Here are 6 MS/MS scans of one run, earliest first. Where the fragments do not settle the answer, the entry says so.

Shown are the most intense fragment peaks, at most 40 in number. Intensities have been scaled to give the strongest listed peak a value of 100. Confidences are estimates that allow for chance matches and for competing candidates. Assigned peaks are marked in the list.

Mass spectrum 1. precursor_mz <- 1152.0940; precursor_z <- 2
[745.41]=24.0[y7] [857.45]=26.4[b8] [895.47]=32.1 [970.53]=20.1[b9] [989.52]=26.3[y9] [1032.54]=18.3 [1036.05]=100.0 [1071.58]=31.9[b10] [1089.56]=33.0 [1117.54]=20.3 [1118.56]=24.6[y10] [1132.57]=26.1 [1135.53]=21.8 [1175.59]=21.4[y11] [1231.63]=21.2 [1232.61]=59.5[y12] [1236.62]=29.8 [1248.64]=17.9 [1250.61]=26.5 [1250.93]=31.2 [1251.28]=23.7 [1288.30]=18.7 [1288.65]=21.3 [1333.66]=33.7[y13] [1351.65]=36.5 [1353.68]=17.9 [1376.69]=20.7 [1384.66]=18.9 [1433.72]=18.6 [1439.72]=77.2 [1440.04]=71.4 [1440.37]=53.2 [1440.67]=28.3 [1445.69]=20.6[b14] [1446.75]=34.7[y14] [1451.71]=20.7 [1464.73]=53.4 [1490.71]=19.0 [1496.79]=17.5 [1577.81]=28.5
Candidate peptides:
- AMLEDIAILTGGQ(deam)MIAEDLGLK - probable
Modifications: deamidation on Q13 | Chemical formula: C100H171N23O34S2 | Calculated monoisotopic mass: 2302.1800 Da | Matched intensity: 26% | Cleavages seen: 8 of 21 | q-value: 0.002

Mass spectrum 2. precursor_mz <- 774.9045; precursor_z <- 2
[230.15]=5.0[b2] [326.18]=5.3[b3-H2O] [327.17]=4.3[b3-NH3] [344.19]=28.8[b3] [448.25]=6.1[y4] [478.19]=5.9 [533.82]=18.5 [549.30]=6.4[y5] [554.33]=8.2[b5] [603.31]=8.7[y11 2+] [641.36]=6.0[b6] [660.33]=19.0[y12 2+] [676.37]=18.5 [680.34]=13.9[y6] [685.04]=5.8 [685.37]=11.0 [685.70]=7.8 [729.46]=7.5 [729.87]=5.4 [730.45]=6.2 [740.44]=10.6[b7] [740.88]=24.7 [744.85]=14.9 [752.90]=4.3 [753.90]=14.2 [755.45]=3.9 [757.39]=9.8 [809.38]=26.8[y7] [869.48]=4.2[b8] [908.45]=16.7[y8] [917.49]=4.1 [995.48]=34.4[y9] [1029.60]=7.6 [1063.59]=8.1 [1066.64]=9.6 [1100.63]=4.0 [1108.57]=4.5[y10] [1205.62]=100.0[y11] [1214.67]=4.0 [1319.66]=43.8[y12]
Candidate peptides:
- TKNPISVEMTTTAR - secure
Modifications: none | Chemical formula: C64H113N19O23S | Calculated monoisotopic mass: 1547.7977 Da | Matched intensity: 64% | Cleavages seen: 9 of 13 | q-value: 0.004

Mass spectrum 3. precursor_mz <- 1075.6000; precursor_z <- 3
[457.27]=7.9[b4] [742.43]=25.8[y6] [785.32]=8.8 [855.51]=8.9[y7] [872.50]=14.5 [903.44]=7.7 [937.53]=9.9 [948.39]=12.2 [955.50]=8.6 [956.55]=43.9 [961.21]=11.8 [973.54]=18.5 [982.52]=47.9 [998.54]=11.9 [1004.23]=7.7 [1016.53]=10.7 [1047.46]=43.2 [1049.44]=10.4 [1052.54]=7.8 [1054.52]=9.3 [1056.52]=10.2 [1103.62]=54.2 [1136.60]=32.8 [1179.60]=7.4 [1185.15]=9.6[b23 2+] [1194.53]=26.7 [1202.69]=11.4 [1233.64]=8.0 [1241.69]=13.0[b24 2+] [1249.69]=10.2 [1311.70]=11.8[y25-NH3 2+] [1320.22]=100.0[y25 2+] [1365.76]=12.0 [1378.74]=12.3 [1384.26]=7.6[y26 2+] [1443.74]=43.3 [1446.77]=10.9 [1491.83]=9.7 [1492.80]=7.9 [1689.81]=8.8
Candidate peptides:
- TIQ(deam)LKPVGTVLSVLSTDEGSVKDIPAWIQK with an M+1 precursor - uncertain

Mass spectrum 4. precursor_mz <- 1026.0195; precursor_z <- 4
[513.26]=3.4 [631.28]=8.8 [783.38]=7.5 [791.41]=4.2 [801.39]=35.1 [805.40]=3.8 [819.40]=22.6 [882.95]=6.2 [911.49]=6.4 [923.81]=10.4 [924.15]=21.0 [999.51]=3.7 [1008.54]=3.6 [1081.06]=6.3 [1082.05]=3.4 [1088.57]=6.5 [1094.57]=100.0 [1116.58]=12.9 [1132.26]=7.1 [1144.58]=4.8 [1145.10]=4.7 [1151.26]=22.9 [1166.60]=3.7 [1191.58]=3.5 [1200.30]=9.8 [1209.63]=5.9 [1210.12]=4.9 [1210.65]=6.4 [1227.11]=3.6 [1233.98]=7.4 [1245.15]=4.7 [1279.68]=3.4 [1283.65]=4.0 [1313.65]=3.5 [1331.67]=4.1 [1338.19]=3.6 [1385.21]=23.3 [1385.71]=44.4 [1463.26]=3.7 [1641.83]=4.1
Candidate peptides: no reliable match

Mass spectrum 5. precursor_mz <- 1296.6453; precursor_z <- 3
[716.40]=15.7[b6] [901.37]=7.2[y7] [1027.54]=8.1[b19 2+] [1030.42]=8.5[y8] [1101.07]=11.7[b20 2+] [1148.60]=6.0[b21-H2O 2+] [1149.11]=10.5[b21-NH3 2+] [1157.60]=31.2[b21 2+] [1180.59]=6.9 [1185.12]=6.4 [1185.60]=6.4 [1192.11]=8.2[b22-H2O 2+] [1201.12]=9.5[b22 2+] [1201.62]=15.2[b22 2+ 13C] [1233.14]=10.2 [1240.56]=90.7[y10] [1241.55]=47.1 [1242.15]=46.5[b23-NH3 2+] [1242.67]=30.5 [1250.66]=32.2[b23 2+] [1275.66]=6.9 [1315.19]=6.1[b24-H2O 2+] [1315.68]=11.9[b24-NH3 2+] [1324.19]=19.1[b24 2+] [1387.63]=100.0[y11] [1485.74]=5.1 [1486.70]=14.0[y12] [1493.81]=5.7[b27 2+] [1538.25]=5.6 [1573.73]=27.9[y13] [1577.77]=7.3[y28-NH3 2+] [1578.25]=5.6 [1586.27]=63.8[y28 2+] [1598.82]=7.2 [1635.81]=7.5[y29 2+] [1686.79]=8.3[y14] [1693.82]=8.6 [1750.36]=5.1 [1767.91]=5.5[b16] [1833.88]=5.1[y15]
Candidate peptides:
- FLQLDVPPSLREDSGLQSAFLSVFPIEDYNGNYR with an M+1 precursor - probable
Modifications: none | Chemical formula: C177H264N44O55 | Calculated monoisotopic mass: 3885.9214 Da | Matched intensity: 79% | Cleavages seen: 11 of 33 | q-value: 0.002

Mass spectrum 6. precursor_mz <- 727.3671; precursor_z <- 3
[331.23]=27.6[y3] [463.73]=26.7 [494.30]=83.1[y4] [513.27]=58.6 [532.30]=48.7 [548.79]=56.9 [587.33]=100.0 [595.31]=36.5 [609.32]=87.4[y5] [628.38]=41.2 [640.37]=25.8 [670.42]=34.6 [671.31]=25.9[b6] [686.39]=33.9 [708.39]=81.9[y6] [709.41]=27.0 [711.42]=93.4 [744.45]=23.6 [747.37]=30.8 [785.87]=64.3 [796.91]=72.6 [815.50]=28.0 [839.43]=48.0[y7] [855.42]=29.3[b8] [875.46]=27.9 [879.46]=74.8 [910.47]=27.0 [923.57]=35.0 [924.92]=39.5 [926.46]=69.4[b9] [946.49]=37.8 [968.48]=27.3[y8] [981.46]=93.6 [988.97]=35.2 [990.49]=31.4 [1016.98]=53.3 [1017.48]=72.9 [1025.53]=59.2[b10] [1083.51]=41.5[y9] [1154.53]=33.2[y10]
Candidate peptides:
- EAQENVALAVADQ(deam)MVDYLAK with an M+1 precursor - favoured
- EAQENVALAVADQMVDYLAK with an M+2 precursor - outside chance
A deamidated peptide is hard to tell from a heavier isotope of the unmodified one.

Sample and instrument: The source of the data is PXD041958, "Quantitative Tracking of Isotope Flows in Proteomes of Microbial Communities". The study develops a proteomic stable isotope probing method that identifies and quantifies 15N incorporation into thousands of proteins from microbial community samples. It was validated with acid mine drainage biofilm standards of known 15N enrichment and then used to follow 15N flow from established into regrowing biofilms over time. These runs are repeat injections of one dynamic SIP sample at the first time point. Chemoautotrophic acid mine drainage biofilms grown in laboratory bioreactors with (15NH4)2SO4 as nitrogen source; whole-cell protein extract digested and analysed by LC-MS/MS on an LTQ Orbitrap Velos with Orbitrap MS2. Sample details: organism: acid mine drainage microbial community; material: biofilm; time: time point 0; setting: laboratory bioreactor, 40 °C, aerobic. For digestion, trypsin was used. Recorded with CID fragmentation (instrument: LTQ Orbitrap Velos).